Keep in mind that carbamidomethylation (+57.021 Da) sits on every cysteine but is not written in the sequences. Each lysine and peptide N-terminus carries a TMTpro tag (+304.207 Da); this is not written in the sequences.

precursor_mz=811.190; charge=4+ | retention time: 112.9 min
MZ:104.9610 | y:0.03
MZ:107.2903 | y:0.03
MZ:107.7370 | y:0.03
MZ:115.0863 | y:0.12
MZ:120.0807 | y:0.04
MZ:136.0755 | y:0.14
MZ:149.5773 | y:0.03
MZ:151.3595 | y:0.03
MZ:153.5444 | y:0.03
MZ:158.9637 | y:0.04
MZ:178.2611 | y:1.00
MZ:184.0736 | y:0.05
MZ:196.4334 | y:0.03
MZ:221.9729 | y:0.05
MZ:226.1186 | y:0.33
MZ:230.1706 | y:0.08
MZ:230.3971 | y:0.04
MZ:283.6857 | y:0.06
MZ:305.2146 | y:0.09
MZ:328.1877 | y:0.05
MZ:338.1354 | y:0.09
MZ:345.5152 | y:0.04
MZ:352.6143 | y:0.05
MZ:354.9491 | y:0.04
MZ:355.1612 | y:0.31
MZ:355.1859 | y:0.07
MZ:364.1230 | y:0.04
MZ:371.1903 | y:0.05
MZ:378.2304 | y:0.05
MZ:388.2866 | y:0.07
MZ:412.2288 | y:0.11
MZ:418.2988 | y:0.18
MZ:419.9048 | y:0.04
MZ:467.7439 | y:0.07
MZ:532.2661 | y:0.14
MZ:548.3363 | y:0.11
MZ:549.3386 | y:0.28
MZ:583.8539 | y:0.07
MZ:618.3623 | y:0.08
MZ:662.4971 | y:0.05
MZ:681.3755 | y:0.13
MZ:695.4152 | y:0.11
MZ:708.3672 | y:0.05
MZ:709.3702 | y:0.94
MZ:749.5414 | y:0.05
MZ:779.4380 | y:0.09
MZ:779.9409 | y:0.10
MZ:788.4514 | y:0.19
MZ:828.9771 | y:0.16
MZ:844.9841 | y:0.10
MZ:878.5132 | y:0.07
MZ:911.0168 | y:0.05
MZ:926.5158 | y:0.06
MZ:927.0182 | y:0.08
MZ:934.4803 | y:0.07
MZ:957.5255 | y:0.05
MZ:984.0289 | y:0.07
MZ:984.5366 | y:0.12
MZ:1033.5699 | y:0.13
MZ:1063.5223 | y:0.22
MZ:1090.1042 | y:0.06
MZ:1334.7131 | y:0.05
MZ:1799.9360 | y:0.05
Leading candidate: LMCPQEIVDYIADKKDVYE
Certainty: confident, 99%
Lower-ranked matches: none
PTMs: only the fixed ones
Theoretical neutral mass: 3240.7232 Da
Explained intensity: 56%
Bond coverage: 12 of 18
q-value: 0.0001
Observed mass: 3240.731 Da
Stretches of unproven order: P4-Q5, A12-D13, K15-E19
Peak labels:
Imm-Y 136.08
internal PQ 226.12
cleaved tag 305.21
internal IVD 328.19
internal PQE 355.16
internal QEI 371.19
b1 418.30
internal DK 548.34
b2 549.34
a3 681.38
y6^2 695.42
b3 709.37
y8-H2O^2 779.44
y8-NH3^2 779.94
y8^2 788.45
y9^2 844.98
y10^2 926.52
y10^2+i 927.02
b5 934.48
y5 957.53
y11^2 984.03
y11^2+i 984.54
y12^2 1033.57
b6 1063.52
y13^2 1090.10

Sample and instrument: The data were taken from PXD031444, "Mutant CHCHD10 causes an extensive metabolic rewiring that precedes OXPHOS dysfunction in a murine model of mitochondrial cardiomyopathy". Derived from Mus musculus. Sample details: material: heart. Proteins were digested with trypsin. How were the spectra acquired? On Orbitrap Fusion Lumos, using HCD.